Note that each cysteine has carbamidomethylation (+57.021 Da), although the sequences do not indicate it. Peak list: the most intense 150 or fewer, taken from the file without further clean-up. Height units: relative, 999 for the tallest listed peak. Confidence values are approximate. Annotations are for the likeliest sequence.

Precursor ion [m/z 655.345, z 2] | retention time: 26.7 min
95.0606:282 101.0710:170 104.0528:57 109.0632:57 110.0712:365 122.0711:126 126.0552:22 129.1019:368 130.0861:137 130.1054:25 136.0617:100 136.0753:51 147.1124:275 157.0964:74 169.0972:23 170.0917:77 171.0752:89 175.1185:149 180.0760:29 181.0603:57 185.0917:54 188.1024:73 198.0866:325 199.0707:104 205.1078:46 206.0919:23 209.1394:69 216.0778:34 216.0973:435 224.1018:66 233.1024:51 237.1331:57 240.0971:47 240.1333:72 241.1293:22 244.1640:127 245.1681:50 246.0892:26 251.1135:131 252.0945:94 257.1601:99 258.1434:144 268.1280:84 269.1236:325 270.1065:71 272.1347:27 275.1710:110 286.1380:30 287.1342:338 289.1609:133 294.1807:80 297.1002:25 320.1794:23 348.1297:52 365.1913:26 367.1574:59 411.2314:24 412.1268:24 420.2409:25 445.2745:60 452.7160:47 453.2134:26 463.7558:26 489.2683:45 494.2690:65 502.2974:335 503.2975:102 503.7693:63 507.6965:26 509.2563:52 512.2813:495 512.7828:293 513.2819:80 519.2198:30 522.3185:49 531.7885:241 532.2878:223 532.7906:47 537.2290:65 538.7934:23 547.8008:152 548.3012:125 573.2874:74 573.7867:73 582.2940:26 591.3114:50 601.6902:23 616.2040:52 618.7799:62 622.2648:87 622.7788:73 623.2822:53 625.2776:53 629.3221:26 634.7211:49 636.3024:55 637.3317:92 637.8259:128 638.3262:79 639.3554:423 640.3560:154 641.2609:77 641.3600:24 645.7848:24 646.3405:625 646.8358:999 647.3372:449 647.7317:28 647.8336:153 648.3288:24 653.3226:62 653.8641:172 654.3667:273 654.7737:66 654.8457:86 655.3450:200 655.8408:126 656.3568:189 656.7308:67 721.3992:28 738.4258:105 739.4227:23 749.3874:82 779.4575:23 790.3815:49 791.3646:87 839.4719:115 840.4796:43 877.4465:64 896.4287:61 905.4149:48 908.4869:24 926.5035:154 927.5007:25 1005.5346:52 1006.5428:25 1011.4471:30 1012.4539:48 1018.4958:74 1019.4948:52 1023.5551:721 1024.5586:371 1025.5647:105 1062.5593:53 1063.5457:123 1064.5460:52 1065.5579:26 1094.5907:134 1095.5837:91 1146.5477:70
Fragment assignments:
147.1124 → y1 +K
275.1710 → y2 +Q
445.2745 → y4 +GI
502.2974 → y5 +G
639.3554 → y6 +H
320.1794 → y6^2+
738.4258 → y7 +V
839.4719 → y8 +T
420.2409 → y8^2+
926.5035 → y9 +S
463.7558 → y9^2+
1023.5551 → y10 +P
512.2813 → y10^2+
1094.5907 → y11 +A
547.8008 → y11^2+
591.3114 → y12^2+ +S
216.0973 → b2 +QS
287.1342 → b3 +A
582.2940 → b12^2+
129.1019 → y1-H2O
130.0861 → y1-NH3
257.1601 → y2-H2O
258.1434 → y2-NH3
721.3992 → y7-NH3
411.2314 → y8-H2O^2+
908.4869 → y9-H2O
503.7693 → y10-NH3^2+
538.7934 → y11-H2O^2+
198.0866 → b2-H2O
199.0707 → b2-NH3
269.1236 → b3-H2O
270.1065 → b3-NH3
367.1574 → b4-NH3
653.3226 → b7-H2O
790.3815 → b8-H2O
791.3646 → b8-NH3
905.4149 → b10-NH3
452.7160 → b10-H2O^2+
1018.4958 → b11-NH3
509.2563 → b11-H2O^2+
1146.5477 → b12-NH3
573.2874 → b12-H2O^2+
101.0710 → a1
188.1024 → a2
646.3405 → p-H2O^2+
646.8358 → p-NH3^2+
655.3450 → p^2+
157.0964 → PS-CO internal
169.0972 → AP internal
185.0917 → PS internal
209.1394 → VH-CO internal
237.1331 → VH internal
268.1280 → PST-H2O internal
286.1380 → PST internal
365.1913 → HGGI internal
110.0712 → immonium H
130.1054 → y1-H2O isotope
453.2134 → b10-H2O^2+ isotope
503.2975 → y5 isotope
512.7828 → y10^2+ isotope
513.2819 → y10^2+ 2nd isotope
548.3012 → y11^2+ isotope
573.7867 → b12-H2O^2+ isotope
640.3560 → y6 isotope
641.3600 → y6 2nd isotope
647.3372 → p-NH3^2+ isotope
647.8336 → p-NH3^2+ 2nd isotope
655.8408 → p^2+ isotope
739.4227 → y7 isotope
840.4796 → y8 isotope
927.5007 → y9 isotope
1019.4948 → b11-NH3 isotope
1024.5586 → y10 isotope
1025.5647 → y10 2nd isotope
Suggested sequence: QSAPSTVHGGIQK, firm, 99%
Mods: none | Elemental formula: C55H92N18O19 | Monoisotopic mass: 1308.6786 Da | Backbone bonds with an ion: 11 of 12 | From protein: RNA-binding protein 27 (RBM27, Q9P2N5) | Location: 718-730 | Observed mass: 1308.675 Da | Residues the ladder does not order: G10-I11

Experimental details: Taxonomy: Homo sapiens. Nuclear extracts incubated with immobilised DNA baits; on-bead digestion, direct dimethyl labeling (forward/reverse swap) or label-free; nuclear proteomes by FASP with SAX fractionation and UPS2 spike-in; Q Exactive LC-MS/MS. Fragmentation mode: HCD.